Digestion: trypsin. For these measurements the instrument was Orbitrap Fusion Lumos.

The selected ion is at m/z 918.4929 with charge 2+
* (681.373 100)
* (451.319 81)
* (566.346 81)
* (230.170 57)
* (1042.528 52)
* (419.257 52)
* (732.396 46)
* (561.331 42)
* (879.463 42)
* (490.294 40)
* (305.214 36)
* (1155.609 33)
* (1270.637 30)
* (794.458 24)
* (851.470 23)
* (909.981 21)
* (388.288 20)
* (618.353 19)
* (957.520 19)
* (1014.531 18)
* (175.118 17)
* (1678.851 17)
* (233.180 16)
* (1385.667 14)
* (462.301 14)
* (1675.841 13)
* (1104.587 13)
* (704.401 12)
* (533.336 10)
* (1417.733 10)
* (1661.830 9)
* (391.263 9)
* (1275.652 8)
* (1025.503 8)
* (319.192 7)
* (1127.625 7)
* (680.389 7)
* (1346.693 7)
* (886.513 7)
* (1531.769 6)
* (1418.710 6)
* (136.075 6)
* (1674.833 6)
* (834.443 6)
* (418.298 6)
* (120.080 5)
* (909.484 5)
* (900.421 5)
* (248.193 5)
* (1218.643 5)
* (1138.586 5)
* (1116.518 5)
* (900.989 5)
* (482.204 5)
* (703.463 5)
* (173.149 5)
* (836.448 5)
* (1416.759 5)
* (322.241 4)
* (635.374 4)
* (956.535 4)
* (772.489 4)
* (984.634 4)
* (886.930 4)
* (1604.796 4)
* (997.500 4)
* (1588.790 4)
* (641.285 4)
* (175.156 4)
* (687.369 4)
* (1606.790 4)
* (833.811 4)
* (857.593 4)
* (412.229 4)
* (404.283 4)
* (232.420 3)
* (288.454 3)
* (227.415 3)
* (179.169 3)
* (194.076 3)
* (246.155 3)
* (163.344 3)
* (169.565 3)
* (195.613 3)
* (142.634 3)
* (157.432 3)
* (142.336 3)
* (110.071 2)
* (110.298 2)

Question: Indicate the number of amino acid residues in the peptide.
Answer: 11 residues.

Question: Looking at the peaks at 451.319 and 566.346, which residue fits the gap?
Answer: Between the peaks lies a gap of 115.027, matching aspartate (D), for which the residue mass is 115.027.

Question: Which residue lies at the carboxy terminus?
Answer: Lysine (K).

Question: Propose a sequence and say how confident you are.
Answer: (tmtpro)-NAAGNFYIN(deam)DK(tmtpro)
Confidence: 0.99
Other possibilities: nothing close

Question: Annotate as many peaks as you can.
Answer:
mz,ion
120.080,immonium F
136.075,immonium Y
305.214,whole tag
391.263,a1
419.257,b1
451.319,y1
462.301,a2
482.204,internal-GNFY
490.294,b2
533.336,a3
561.331,b3
566.346,y2
618.353,b4
681.373,y3
704.401,a5
732.396,b5
794.458,y4
851.470,a6
879.463,b6
909.484,prec-H2O^2+
909.981,prec-NH3^2+
957.520,y5
1014.531,a7
1025.503,b7-NH3
1042.528,b7
1104.587,y6
1138.586,b8-NH3
1155.609,b8
1270.637,b9
1275.652,y8
1346.693,y9
1385.667,b10
1417.733,y10

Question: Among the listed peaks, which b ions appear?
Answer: b1, b2, b3, b4, b5, b6, b7, b8, b9 and b10.

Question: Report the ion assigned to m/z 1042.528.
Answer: You are looking at b7 at m/z 1042.528, which corresponds to the first 7 residues (NAAGNFY), charge 1+.

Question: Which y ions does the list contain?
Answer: y1, y2, y3, y4, y5, y6, y8, y9 and y10.

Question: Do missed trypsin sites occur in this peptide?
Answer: No missed sites.